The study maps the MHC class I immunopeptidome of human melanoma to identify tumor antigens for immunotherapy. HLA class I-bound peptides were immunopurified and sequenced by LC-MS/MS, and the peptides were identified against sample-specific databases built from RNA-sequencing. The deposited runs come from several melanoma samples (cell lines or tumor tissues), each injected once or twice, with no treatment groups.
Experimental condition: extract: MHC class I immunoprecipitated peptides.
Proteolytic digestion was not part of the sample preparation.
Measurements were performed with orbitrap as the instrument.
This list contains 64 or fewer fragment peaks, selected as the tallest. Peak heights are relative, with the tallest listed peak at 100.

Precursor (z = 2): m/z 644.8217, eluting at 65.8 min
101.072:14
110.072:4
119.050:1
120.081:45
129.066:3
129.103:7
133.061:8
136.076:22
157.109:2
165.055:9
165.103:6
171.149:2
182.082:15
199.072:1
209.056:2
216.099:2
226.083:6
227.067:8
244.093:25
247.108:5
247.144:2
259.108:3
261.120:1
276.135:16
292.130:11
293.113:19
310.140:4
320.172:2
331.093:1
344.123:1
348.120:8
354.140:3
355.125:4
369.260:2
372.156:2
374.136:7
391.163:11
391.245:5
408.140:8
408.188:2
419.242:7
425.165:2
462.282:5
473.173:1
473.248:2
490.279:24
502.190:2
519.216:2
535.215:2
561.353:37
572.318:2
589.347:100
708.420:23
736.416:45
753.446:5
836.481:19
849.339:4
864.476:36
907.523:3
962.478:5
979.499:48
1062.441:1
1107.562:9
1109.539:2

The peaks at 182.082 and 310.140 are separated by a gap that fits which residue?
The two peaks differ by 128.058; this matches glutamine (Q), residue mass 128.059.

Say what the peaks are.
imm(Q) 101.072 | imm(F) 120.081 | imm(Y) 136.076 | y1 182.082 | int QD-CO 216.099 | int QD 244.093 | int VF 247.144 | int FQ 276.135 | y2-H2O 292.130 | y2-NH3 293.113 | y2 310.140 | b2 320.172 | int FQD 391.163 | a3 391.245 | y3-NH3 408.140 | b3 419.242 | y3 425.165 | a4 462.282 | b4-NH3 473.248 | b4 490.279 | y4-H2O 535.215 | a5 561.353 | b5-NH3 572.318 | b5 589.347 | a6 708.420 | b6 736.416 | a7 836.481 | b7 864.476 | b8-NH3 962.478 | b8 979.499 | b9 1107.562

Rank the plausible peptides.
RYVAVFQDQY [0.99]

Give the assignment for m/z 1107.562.
The annotation at m/z 1107.562 is b9, which stands for the first 9 residues (RYVAVFQDQ), charge 1+.

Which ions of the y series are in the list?
y1, y2 and y3.

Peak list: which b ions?
b2, b3, b4, b5, b6, b7, b8 and b9.